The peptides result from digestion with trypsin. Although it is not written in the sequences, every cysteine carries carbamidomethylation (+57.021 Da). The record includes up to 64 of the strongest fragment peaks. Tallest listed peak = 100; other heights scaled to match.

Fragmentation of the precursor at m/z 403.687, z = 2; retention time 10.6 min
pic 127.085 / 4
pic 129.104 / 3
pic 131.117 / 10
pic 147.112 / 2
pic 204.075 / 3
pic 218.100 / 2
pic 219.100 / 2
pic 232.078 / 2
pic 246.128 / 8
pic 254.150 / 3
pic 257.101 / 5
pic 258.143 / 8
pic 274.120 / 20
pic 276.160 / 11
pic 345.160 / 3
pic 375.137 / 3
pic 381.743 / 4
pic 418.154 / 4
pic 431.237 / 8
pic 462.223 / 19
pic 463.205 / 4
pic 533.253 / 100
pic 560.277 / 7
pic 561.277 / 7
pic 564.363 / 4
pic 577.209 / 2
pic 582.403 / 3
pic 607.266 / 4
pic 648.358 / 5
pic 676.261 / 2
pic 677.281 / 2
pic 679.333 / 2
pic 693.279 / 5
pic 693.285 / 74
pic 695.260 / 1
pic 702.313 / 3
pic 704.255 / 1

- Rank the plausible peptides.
  LCAGEEK
Match confidence: very strong, 99%
Not ruled out: none in contention

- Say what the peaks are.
  y1 at 147.112, y2 at 276.160, y4 at 462.223, y5 at 533.253, y6 at 693.285, b2 at 274.120, b3 at 345.160, y2-H2O at 258.143, y6-NH3 at 676.261, a2 at 246.128

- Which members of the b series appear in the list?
  b2 and b3.

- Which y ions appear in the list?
  y1, y2, y4, y5 and y6.

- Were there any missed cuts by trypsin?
  Count: 0.